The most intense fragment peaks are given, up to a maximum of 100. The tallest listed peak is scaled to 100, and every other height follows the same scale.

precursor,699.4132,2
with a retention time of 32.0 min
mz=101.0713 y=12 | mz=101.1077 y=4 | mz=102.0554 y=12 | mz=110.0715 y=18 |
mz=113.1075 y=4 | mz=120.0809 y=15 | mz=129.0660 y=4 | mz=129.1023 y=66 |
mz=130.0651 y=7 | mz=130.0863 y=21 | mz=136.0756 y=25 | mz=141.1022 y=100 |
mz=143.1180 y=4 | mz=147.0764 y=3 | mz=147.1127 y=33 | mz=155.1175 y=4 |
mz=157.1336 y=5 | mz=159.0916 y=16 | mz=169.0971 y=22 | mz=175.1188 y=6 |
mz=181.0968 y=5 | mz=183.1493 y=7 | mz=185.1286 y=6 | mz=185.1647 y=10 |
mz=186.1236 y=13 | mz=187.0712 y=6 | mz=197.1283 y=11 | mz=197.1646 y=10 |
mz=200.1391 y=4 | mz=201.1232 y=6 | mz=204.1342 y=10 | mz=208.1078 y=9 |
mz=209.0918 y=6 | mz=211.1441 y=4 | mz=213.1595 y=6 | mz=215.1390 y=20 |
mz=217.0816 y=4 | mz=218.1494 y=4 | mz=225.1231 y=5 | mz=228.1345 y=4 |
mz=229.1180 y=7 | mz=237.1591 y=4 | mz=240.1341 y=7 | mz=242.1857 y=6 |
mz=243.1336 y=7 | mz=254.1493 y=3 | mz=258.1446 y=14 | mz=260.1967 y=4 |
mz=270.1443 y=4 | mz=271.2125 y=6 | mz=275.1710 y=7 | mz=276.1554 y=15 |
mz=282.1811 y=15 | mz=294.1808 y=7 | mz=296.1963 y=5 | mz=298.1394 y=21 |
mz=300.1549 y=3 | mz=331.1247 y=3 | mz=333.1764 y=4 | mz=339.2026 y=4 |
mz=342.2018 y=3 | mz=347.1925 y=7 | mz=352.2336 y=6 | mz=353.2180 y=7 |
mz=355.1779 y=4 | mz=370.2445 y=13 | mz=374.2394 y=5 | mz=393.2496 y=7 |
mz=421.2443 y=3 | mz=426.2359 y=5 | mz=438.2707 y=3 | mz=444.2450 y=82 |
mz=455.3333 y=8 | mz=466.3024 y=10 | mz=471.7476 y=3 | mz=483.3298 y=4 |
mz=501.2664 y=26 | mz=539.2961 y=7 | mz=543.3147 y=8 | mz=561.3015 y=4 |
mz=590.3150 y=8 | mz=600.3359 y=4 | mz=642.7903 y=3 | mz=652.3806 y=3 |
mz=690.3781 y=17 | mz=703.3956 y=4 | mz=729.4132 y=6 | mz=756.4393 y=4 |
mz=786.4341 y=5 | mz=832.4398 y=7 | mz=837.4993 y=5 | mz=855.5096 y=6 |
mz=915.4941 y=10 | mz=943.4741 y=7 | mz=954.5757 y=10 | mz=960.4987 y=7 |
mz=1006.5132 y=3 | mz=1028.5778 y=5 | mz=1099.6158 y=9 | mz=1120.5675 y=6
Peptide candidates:
- (cam)-KLALWSVVPAEK: tentative
- K(cam)LALWSVVPAEK: doubtful
Too few site-determining ions to place the modification firmly.
Protein match: Membrane-associated protease 1 (RIL182_02785, C7GEE9)
Peaks accounted for (best match): 147.11 y1, 276.16 y2, 347.19 y3, 444.25 y4, 543.31 y5, 729.41 y7, 915.49 y8, 1028.58 y9, 1099.62 y10, 186.12 b1, 370.24 b3, 483.33 b4, 756.44 b6, 855.51 b7, 954.58 b8, 129.10 y1-H2O, 130.09 y1-NH3, 258.14 y2-H2O, 426.24 y4-H2O, 282.18 b2-NH3, 352.23 b3-H2O, 353.22 b3-NH3, 466.30 b4-NH3, 652.38 b5-NH3, 837.50 b7-H2O, 271.21 a2, 455.33 a4, 296.20 VVP internal, 298.14 PAE internal, 101.11 imm K, 102.06 imm E, 159.09 imm W

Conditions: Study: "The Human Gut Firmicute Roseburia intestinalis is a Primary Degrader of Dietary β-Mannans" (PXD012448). The analysed material came from Roseburia intestinalis L1-82. Sample details: strain: L1-82; genome: PRJNA30005; medium: YCFA with 0.5% acetylated galactoglucomannan; time: mid-exponential phase. The protease used was trypsin. Recorded with HCD fragmentation (instrument: Q Exactive).